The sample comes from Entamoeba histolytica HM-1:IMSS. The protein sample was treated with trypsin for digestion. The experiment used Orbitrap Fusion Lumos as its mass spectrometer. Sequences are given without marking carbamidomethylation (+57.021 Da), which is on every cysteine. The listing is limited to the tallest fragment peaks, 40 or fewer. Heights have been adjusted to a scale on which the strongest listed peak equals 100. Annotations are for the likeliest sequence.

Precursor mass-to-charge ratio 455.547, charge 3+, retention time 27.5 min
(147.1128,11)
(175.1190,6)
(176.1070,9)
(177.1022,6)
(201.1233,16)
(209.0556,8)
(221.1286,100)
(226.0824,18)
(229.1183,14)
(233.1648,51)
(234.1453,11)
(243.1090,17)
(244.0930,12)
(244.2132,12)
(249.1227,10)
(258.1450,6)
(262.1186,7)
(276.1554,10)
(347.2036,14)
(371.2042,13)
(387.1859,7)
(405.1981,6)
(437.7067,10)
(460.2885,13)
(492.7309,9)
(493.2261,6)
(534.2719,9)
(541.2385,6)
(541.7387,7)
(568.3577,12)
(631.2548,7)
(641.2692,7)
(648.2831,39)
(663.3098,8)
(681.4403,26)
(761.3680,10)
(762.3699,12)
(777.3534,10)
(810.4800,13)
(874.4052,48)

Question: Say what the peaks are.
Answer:
  147.1128 y1
  234.1453 y2
  371.2042 y3
  534.2719 y4
  663.3098 y5
  777.3534 y6
  874.4052 y7
  437.7067 y7++
  249.1227 b2
  177.1022 y3-H2O++
  492.7309 y8-H2O++
  493.2261 y8-NH3++
  221.1286 a2
  226.0824 internal NE-H2O
  243.1090 internal NQ
  244.0930 internal NE
  262.1186 internal FN
  641.2692 internal PNEYH

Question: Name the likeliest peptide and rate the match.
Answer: TFNQPNEYHSK - 99%

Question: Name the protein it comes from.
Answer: Ikappab kinase complex-associated protein (EHI_151220, C4LSG5), residues 208 to 218.

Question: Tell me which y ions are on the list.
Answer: y1, y2, y3, y4, y5, y6 and y7.